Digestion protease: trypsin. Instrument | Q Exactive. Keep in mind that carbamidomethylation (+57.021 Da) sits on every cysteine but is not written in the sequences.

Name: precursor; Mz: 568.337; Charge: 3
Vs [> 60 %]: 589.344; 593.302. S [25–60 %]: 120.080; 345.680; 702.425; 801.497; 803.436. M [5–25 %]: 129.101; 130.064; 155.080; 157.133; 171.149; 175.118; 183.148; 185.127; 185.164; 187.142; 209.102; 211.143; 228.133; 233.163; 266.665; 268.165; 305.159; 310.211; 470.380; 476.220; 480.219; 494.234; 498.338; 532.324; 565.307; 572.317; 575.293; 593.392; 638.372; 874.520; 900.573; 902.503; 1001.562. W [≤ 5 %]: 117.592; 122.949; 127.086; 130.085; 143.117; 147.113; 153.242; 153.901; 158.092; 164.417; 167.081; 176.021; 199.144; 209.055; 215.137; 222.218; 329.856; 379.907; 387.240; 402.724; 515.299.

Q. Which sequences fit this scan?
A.
1) HAGIDVPIVVLGPLFR (confidence 0.99)

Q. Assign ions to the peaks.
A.
immonium F: 120.080
GP-CO internal: 127.086
GP internal: 155.080
y1-NH3: 158.092
VV-CO internal: 171.149
y1: 175.118
PI-CO internal: 183.148
VV internal: 199.144
b2: 209.102
PI internal: 211.143
y4++: 266.665
LGP internal: 268.165
y2-NH3: 305.159
VPI internal: 310.211
b7++: 345.680
b5-H2O: 476.220
b5: 494.234
y4-NH3: 515.299
y4: 532.324
a6: 565.307
y5-NH3: 572.317
b6-H2O: 575.293
y5: 589.344
b6: 593.302
y6: 702.425
y7: 801.497
b8: 803.436
y8: 900.573
b9: 902.503
b10: 1001.562

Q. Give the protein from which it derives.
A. Alanine racemase (alr, A0A0K2GBC5), residues 77 to 92.

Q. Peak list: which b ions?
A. b2, b5, b6, b7, b8, b9 and b10.